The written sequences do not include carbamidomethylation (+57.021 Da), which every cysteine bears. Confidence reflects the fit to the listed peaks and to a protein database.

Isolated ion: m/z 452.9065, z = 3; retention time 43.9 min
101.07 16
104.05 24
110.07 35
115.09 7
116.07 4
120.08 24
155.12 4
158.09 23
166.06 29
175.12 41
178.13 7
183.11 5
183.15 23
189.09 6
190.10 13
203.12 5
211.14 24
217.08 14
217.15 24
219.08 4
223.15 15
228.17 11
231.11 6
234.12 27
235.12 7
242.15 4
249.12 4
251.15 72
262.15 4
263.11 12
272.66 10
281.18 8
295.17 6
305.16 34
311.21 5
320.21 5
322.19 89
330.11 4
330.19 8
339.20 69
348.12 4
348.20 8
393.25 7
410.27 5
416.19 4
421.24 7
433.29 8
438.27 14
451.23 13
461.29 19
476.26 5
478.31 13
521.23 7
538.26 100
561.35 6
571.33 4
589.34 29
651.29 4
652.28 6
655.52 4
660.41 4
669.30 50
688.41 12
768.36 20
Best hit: IHPLQVMSEFR - very strong, 99%
Mods: none | Theoretical neutral mass: 1355.7020 Da
Peak identities:
y1+: 175.12
y2+: 322.19
y3+: 451.23
y4+: 538.26
y5+: 669.30
y6+: 768.36
b2+: 251.15
b3+: 348.20
b4+: 461.29
b5+: 589.34
b5++: 295.17
b6+: 688.41
y1-NH3+: 158.09
y2-NH3+: 305.16
y4-NH3+: 521.23
y5-H2O+: 651.29
y5-NH3+: 652.28
b3-H2O+: 330.19
b5-H2O+: 571.33
a2+: 223.15
a3+: 320.21
a4+: 433.29
a5+: 561.35
internal PL-CO: 183.15
internal SE-CO: 189.09
internal PL: 211.14
internal SE: 217.08
internal MS: 219.08
internal HP: 235.12
internal LQ: 242.15
internal MSE-H2O: 330.11
internal PLQ: 339.20
internal MSE: 348.12
internal PLQV: 438.27
internal HPLQ: 476.26
imm. Q: 101.07
imm. M: 104.05
imm. H: 110.07
imm. F: 120.08

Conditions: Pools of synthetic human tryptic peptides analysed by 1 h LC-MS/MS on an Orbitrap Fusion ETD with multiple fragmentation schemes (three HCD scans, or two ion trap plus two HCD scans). Sample conditions: run type: standard. Peptide fragmentation: HCD. The peptides are synthetic standards.